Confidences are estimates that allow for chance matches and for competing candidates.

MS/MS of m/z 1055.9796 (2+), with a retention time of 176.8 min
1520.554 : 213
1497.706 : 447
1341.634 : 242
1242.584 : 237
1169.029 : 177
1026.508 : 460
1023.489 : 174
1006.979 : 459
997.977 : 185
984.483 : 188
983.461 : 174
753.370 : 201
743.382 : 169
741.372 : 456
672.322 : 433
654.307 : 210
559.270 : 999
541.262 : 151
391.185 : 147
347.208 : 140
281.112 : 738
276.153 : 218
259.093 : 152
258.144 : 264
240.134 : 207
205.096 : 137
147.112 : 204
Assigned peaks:
m/z 147.11: y1
m/z 258.14: y2-H2O
m/z 259.09: b2
m/z 276.15: y2
m/z 391.19: y3
m/z 541.26: y5-H2O
m/z 559.27: y5
m/z 654.31: b6-H2O
m/z 672.32: b6
m/z 741.37: y7-H3PO4
m/z 753.37: b7-H2O
m/z 1026.51: y10-H3PO4
Sequences that fit:
1) EEEKGVVTNGLDLS(ph)PADEK via the M+1 peak (confidence 90%)
Formula: C85H141N22O38P; Theoretical neutral mass: 2108.9515 Da; Intensity explained: 50%; Backbone bonds with an ion: 6 of 18; Observed mass: 2109.945 Da (M+1 peak)

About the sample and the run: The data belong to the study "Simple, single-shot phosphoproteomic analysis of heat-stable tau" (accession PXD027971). Organisms in this study: Macaca mulatta and Rattus norvegicus. Digestion was done with trypsin. Run on Q Exactive.